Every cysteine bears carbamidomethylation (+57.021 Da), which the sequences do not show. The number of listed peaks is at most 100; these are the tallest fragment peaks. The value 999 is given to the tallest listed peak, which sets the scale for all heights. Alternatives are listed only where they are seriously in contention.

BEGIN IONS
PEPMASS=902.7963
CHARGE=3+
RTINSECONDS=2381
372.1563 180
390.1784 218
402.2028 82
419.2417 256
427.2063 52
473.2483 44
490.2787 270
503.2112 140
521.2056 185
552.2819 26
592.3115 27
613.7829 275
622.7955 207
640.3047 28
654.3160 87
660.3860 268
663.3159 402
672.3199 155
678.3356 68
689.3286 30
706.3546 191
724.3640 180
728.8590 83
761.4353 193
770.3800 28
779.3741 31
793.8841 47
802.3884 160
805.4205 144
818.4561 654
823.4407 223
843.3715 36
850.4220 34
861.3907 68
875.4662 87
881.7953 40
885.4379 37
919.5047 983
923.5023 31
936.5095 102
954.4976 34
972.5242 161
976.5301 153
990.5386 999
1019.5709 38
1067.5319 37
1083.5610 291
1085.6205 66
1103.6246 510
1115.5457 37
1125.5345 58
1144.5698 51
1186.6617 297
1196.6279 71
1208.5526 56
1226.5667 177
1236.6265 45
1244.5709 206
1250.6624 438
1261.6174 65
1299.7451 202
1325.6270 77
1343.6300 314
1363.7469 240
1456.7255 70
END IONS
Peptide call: EM(ox)LMPKDPNATVIM(ox)LATGTGIAPFR 80% or EMLM(ox)PKDPNATVIM(ox)LATGTGIAPFR 20%
Same sequence; the site is what is uncertain.
Fragment ions for the leading candidate: [(419.2417, "y3"), (490.2787, "y4"), (660.3860, "y6"), (761.4353, "y7"), (818.4561, "y8"), (919.5047, "y9"), (990.5386, "y10"), (1103.6246, "y11"), (1250.6624, "y12"), (1363.7469, "y13"), (923.5023, "y18^2"), (861.3907, "b7"), (1244.5709, "b11"), (622.7955, "b11^2"), (1343.6300, "b12"), (672.3199, "b12^2"), (1456.7255, "b13"), (728.8590, "b13^2"), (802.3884, "b14^2"), (1144.5698, "b22^2"), (473.2483, "y4-NH3"), (972.5242, "y10-H2O"), (1085.6205, "y11-H2O"), (1186.6617, "y12-CH4SO"), (1299.7451, "y13-CH4SO"), (372.1563, "b3-H2O"), (843.3715, "b7-H2O"), (1226.5667, "b11-H2O"), (613.7829, "b11-H2O^2"), (1325.6270, "b12-H2O"), (663.3159, "b12-H2O^2"), (850.4220, "b15-NH3^2"), (885.4379, "b16-H2O^2"), (552.2819, "internal-PKDPN")]

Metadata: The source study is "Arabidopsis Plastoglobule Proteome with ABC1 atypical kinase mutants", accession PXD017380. Taxonomy: Arabidopsis thaliana. The study asks how loss of ABC1 atypical kinases changes the protein composition of chloroplast plastoglobules and thylakoids in Arabidopsis. Wild type and null mutants abc1k1, abc1k3 and abc1k6 were grown on soil, and plastoglobule and thylakoid proteins were separated on two gels (biological replicates). Each lane was cut into gel slices and analysed by label-free LC-MS/MS. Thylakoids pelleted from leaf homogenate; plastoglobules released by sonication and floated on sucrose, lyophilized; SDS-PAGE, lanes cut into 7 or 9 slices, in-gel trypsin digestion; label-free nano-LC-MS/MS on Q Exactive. Recorded for this sample: strain: Col-0; time: 2.5 weeks growth; medium: soil, 16 hour photoperiod. Proteins were proteolysed with trypsin. For these measurements the instrument was Q Exactive.